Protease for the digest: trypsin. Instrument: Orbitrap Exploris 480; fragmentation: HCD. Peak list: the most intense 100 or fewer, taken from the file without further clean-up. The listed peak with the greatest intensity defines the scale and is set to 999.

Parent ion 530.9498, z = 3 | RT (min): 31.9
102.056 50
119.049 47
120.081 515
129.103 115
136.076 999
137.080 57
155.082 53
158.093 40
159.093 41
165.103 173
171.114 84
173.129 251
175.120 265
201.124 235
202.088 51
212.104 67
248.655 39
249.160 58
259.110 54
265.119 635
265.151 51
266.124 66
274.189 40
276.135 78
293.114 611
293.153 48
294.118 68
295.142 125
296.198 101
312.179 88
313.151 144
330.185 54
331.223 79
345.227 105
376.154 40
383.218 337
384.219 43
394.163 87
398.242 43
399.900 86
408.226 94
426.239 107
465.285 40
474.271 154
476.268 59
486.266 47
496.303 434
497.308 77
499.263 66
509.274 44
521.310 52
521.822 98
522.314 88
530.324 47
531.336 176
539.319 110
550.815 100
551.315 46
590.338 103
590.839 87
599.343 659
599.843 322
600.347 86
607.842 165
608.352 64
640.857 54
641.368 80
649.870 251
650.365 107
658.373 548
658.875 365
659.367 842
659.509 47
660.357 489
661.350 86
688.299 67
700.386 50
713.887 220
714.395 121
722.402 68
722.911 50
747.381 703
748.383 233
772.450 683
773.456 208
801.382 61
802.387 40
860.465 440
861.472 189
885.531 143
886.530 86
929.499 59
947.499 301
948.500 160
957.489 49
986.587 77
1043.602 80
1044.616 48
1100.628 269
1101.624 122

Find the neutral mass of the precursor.
That works out to 1589.828 Da: (m/z − 1.00728) × 3.

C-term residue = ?
It is arginine (R).

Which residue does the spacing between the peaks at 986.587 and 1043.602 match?
The gap is 57.015, which matches glycine (G), residue mass 57.021.

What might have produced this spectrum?
YETPGGTILYLAHR (confidence 99%)

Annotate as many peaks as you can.
- y1, 175.120
- y2, 312.179
- y3, 383.218
- y4, 496.303
- y4++, 248.655
- y5, 659.367
- y5++, 330.185
- y6, 772.450
- y7, 885.531
- y8, 986.587
- y9, 1043.602
- y9++, 522.314
- y10, 1100.628
- y10++, 550.815
- y11++, 599.343
- y11+++, 399.900
- y12++, 649.870
- b2, 293.114
- b3, 394.163
- y1-NH3, 158.093
- y11-H2O++, 590.338
- y12-H2O++, 640.857
- b3-H2O, 376.154
- b7-H2O, 688.299
- b8-H2O, 801.382
- a2, 265.119
- int PG, 155.082
- int PGG, 212.104
- int TPGG, 313.151
- int PGGTI, 426.239
- int PGGTIL, 539.319
- imm E, 102.056
- imm Y, 136.076
- imm Y isotope, 137.080
- a2 isotope, 266.124
- b2 isotope, 294.118
- y3 isotope, 384.219
- y4 isotope, 497.308
- y10++ isotope, 551.315
- y11-H2O++ isotope, 590.839
- y11++ isotope, 599.843
- y11++ 2nd isotope, 600.347
- y6 isotope, 773.456
- b8-H2O isotope, 802.387
- y7 isotope, 886.530
- y10 isotope, 1101.624